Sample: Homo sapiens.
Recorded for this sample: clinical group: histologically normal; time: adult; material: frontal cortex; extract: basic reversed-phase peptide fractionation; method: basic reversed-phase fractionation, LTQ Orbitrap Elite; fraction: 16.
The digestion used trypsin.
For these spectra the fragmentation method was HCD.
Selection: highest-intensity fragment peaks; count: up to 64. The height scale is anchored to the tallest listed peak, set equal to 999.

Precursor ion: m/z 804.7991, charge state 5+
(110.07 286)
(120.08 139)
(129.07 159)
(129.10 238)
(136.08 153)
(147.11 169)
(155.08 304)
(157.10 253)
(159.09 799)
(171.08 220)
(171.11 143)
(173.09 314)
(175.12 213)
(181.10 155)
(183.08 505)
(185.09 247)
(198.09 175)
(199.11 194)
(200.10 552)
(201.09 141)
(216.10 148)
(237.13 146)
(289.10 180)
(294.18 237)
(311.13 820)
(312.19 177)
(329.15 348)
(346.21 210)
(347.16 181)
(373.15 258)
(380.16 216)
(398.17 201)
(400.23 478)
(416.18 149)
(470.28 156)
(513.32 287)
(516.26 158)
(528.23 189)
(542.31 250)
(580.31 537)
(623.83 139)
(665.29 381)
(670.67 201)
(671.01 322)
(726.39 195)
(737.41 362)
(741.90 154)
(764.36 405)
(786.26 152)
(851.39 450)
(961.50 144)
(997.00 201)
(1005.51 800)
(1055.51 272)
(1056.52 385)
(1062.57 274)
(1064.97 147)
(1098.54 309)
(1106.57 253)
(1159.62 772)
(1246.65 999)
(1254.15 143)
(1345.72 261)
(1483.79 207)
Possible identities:
#1 EAQSPSPPHPIPMGSPTLWPETEAHVSPPLDSHLGPAR (strong, 90%)
Mods: none; Molecular formula: C179H271N49O55S; Theoretical neutral mass: 4018.9636 Da; Share of listed intensity explained: 74%; Source protein: Microtubule-associated protein 1A (MAP1A, P78559); Position in protein: 2121-2158
What each peak is:
y1	175.12
y4	400.23
y5	513.32
y7	737.41
y10	1062.57
y11	1159.62
y11^2+	580.31
y12	1246.65
y12^2+	623.83
y13	1345.72
y14^2+	741.90
y19^2+	1005.51
y19^3+	670.67
y20^2+	1098.54
y23^2+	1254.15
b2	201.09
b3	329.15
b4	416.18
b2-18	183.08
b3-18	311.13
b4-18	398.17
a2	173.09
GP internal	155.08
SP-28 internal	157.10
LG internal	171.11
PT-18 internal	181.10
SP internal	185.09
QS-18 internal	198.09
PT internal	199.11
AQ internal	200.10
QS internal	216.10
HV internal	237.13
PTL-18 internal	294.18
PTL internal	312.19
PMGS internal	373.15
PSPPH internal	516.26
PETEA internal	528.23
PPHPI internal	542.31
PETEAH internal	665.29
H immonium	110.07
W immonium	159.09
y19^3+ M+1	671.01